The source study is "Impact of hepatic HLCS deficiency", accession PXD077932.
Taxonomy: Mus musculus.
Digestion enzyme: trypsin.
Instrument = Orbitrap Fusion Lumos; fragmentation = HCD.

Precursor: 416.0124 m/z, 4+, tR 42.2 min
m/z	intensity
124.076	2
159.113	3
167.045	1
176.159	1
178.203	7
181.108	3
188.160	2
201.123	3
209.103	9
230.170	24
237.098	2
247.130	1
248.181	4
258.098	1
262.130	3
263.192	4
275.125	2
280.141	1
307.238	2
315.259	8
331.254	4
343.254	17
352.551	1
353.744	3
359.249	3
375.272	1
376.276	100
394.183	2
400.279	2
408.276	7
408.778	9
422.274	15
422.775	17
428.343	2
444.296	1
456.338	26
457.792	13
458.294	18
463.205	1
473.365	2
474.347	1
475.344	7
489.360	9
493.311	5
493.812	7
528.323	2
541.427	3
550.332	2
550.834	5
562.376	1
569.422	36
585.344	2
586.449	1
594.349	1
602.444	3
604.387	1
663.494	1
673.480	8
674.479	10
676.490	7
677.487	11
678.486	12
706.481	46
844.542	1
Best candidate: (tmt)-ILLHHAANSVK(tmt), 99%
Formula: C70[13C]8H131N19[15N]2O18; Theoretical neutral mass: 1660.0190 Da; Bonds covered: 10 of 10; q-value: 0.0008; Protein: Succinate-semialdehyde dehydrogenase, mitochondrial (Aldh5a1, Q8BWF0); Residues: 279-289; Neutral mass: 1660.020 Da
Fragment ions:
124.076	2	n/a
159.113	3	n/a
167.045	1	n/a
176.159	1	n/a
178.203	7	n/a
181.108	3	HA-28 internal
188.160	2	n/a
201.123	3	n/a
209.103	9	HA internal
230.170	24	cleaved tag
237.098	2	n/a
247.130	1	HH-28 internal
248.181	4	n/a
258.098	1	n/a
262.130	3	n/a
263.192	4	n/a
275.125	2	HH internal
280.141	1	HAA internal
307.238	2	n/a
315.259	8	a1
331.254	4	n/a
343.254	17	b1
352.551	1	n/a
353.744	3	b4^2
359.249	3	y1-17
375.272	1	n/a
376.276	100	y1
394.183	2	HAAN internal
400.279	2	n/a
408.276	7	n/a
408.778	9	n/a
422.274	15	b5^2
422.775	17	n/a
428.343	2	a2
444.296	1	n/a
456.338	26	b2
457.792	13	b6^2
458.294	18	n/a
463.205	1	n/a
473.365	2	n/a
474.347	1	n/a
475.344	7	y2
489.360	9	n/a
493.311	5	b7^2
493.812	7	n/a
528.323	2	n/a
541.427	3	a3
550.332	2	b8^2
550.834	5	n/a
562.376	1	y3
569.422	36	b3
585.344	2	n/a
586.449	1	n/a
594.349	1	y9-18^2
602.444	3	n/a
604.387	1	n/a
663.494	1	n/a
673.480	8	n/a
674.479	10	n/a
676.490	7	n/a
677.487	11	n/a
678.486	12	a4
706.481	46	b4
844.542	1	n/a